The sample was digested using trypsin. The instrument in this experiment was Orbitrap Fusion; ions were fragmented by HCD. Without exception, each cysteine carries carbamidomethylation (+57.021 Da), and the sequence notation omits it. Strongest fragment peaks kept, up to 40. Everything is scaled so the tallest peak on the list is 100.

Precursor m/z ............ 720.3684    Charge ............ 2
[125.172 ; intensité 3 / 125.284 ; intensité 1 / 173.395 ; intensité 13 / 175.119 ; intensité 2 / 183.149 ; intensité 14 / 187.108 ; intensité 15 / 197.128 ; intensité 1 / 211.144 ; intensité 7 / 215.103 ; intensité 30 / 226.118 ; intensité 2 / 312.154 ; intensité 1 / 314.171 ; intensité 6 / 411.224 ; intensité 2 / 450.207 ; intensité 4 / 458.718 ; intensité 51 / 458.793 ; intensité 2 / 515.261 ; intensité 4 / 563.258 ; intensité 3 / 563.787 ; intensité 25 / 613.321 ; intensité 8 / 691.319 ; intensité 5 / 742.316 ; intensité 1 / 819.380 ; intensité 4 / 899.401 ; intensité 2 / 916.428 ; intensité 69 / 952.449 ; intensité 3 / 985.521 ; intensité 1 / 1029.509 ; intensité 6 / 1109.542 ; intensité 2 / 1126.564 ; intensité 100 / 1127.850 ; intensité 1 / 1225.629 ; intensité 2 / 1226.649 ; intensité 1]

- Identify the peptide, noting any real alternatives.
  1. DVVPLPQQSWDR	99%

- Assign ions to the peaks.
  175.119 = y1+, 563.258 = y4+, 691.319 = y5+, 819.380 = y6+, 916.428 = y7+, 458.718 = y7++, 1029.509 = y8+, 515.261 = y8++, 1126.564 = y9+, 563.787 = y9++, 1225.629 = y10+, 613.321 = y10++, 215.103 = b2+, 314.171 = b3+, 411.224 = b4+, 899.401 = y7-NH3+, 450.207 = y7-NH3++, 1109.542 = y9-NH3+, 187.108 = a2+, 183.149 = int PL-CO, 197.128 = int VP, 211.144 = int PL, 226.118 = int PQ, 742.316 = int PQQSWD

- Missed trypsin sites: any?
  The peptide contains none.

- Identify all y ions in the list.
  y1, y4, y5, y6, y7, y8, y9 and y10.

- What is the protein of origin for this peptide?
  Bacterial extracellular solute-binding protein (FEAC_02050, A0A0D8FX36), residues 190 to 201.